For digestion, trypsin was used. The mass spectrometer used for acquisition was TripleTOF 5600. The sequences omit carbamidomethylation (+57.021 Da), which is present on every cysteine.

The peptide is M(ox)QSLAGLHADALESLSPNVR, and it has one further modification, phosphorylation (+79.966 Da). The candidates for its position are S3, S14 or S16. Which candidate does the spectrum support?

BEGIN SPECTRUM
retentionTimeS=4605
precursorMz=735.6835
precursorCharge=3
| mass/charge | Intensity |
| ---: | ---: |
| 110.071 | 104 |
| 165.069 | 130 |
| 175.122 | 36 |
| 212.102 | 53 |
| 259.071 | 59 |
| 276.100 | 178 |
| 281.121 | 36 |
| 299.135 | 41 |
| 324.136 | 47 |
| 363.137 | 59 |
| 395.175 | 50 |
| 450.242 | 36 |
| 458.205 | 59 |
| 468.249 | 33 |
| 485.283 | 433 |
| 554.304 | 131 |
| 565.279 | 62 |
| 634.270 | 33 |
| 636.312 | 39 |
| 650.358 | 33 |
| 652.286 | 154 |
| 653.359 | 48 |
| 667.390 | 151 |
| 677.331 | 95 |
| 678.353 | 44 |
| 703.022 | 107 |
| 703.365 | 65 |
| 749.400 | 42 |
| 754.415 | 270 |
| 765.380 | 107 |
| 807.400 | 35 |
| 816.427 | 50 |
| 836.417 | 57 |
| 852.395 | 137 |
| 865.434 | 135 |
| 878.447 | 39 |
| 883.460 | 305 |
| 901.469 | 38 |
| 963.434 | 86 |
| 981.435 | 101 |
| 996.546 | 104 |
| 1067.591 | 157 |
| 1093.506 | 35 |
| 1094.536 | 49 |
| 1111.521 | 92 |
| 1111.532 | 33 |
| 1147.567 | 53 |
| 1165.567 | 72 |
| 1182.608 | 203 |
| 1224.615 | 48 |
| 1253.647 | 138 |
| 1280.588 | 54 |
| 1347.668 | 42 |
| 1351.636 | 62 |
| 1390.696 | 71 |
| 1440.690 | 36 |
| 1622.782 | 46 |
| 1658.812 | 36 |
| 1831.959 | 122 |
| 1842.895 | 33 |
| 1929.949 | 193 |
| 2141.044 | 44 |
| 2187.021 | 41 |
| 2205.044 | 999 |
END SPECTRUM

The peptide is M(ox)QSLAGLHADALESLS(ph)PNVR, with the modification on S16. Take y(5) at 652.286, y(6) at 765.380 and b(14) at 1440.690: this evidence fits S16 and not S14. Compatible with y(5) at 652.286, y(7) at 852.395 and y(16)²⁺ at 865.434: S16. Not compatible: S3.

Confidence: 99%
Peak identities: 110.071 is imm. H | 175.122 is y(1) | 212.102 is b(2)-CH4SO | 259.071 is b(2)-NH3 | 276.100 is b(2) | 299.135 is b(3)-CH4SO | 363.137 is b(3) | 458.205 is b(4)-H2O | 468.249 is y(4)-NH3 | 485.283 is y(4) | 554.304 is y(5)-H3PO4 | 634.270 is y(5)-H2O | 652.286 is y(5) | 667.390 is y(6)-H3PO4 | 677.331 is b(13)²⁺ | 703.022 is precursor-H3PO4³⁺ | 754.415 is y(7)-H3PO4 | 765.380 is y(6) | 816.427 is y(16)-H3PO4²⁺ | 836.417 is b(8)-H2O | 852.395 is y(7) | 865.434 is y(16)²⁺ | 883.460 is y(8)-H3PO4 | 963.434 is y(8)-H2O | 981.435 is y(8) | 996.546 is y(9)-H3PO4 | 1067.591 is y(10)-H3PO4 | 1093.506 is b(11)-H2O | 1094.536 is y(9) | 1111.521 is b(11) | 1147.567 is y(10)-H2O | 1165.567 is y(10) | 1182.608 is y(11)-H3PO4 | 1224.615 is b(12) | 1253.647 is y(12)-H3PO4 | 1280.588 is y(11) | 1351.636 is y(12) | 1390.696 is y(13)-H3PO4 | 1440.690 is b(14) | 1622.782 is b(16)-H3PO4 | 1658.812 is y(15) | 1831.959 is y(18)-H3PO4 | 1842.895 is y(17) | 1929.949 is y(18) | 2205.044 is precursor